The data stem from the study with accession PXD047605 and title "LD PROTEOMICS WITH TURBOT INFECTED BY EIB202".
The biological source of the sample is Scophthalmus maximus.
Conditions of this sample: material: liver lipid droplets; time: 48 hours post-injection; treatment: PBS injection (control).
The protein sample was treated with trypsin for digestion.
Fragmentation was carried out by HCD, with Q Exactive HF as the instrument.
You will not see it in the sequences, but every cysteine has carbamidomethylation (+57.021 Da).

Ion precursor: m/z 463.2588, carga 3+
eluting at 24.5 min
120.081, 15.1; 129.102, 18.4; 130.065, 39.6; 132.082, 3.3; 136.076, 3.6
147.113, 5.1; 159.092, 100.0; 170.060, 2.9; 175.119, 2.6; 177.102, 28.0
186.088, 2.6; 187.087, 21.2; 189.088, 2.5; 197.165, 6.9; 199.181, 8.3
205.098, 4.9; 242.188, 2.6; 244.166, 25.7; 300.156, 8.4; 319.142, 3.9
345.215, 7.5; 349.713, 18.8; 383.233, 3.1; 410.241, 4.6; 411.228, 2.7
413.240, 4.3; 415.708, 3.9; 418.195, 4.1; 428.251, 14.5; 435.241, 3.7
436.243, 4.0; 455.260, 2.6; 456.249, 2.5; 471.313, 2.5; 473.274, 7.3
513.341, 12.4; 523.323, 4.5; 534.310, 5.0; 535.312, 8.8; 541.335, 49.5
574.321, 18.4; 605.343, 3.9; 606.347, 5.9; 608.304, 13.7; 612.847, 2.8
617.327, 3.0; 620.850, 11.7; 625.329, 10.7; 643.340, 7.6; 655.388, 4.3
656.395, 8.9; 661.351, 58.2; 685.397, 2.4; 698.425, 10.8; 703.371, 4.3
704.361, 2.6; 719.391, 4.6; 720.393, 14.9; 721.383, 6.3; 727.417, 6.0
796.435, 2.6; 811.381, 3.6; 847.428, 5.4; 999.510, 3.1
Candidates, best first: {"KLGELWSTQTPK": "very strong, 99%"}
Molecular formula: C63H102N16O19
Calculated monoisotopic mass: 1386.7507 Da
Bonds covered: 9 of 11
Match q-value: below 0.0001
Observed mass: 1386.755 Da
Residues whose order the peaks leave open: K1-L2, G3-E4
Assignments:
129.10,y1-H2O+
147.11,y1+
159.09,imm W
189.09,int. ST
242.19,b2+
244.17,y2+
300.16,int. LGE
345.22,y3+
410.24,b4-H2O+
411.23,b4-NH3+
413.24,int. LGEL
415.71,y7-NH3++
418.20,int. STQT
428.25,b4+
455.26,y4-H2O+
456.25,y4-NH3+
473.27,y4+
513.34,a5+
523.32,b5-H2O+
541.34,b5+
574.32,y5+
643.34,y6-H2O+
661.35,y6+
727.42,b6+
796.44,b7-H2O+
847.43,y7+
Probably mixed in: GFNAVM[+15.9949]LR [z=2] - y1+ 175.12, b2+ 205.10, b3+ 319.14, y3+ 435.24, y4+ 534.31, y5+ 605.34, y6+ 719.39